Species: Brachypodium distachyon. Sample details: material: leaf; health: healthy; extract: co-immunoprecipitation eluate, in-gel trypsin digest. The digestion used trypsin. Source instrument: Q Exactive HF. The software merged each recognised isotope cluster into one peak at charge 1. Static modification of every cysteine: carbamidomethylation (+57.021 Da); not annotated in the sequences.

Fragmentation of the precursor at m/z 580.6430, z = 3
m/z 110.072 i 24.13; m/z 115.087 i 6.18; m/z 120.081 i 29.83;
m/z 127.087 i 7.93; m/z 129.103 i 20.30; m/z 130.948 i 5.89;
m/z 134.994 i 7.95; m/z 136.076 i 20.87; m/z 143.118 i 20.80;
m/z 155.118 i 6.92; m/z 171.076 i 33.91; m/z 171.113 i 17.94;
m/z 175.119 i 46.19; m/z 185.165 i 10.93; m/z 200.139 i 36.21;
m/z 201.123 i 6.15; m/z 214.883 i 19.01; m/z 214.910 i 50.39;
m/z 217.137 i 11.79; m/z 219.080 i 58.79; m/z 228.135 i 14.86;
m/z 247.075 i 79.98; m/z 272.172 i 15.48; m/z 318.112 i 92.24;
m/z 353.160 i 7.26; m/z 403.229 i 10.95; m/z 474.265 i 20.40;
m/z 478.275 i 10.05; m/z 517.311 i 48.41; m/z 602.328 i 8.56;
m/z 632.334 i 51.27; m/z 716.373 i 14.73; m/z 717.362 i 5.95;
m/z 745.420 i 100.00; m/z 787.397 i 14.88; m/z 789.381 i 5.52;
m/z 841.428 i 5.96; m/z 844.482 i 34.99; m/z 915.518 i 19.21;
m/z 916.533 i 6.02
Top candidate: NIIHFNTLANQAVER [confident]
Formula: C76H122N24O23 | Calculated mass: 1738.9115 Da | Explained intensity: 23% | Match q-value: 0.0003 | Observed mass: 1738.907 Da | Residues the ladder does not order: N1-I2, I3-H4, F5-L8, V13-E14
Interpreted peaks: immonium H 110.072, immonium F 120.081, y(1)+ 175.119, a(2)+ 200.139, b(2)+ 228.135, y(3)+ 403.229, y(4)+ 474.265, b(4)+ 478.275, y(5)+ 602.328, y(6)+ 716.373, y(7)+ 787.397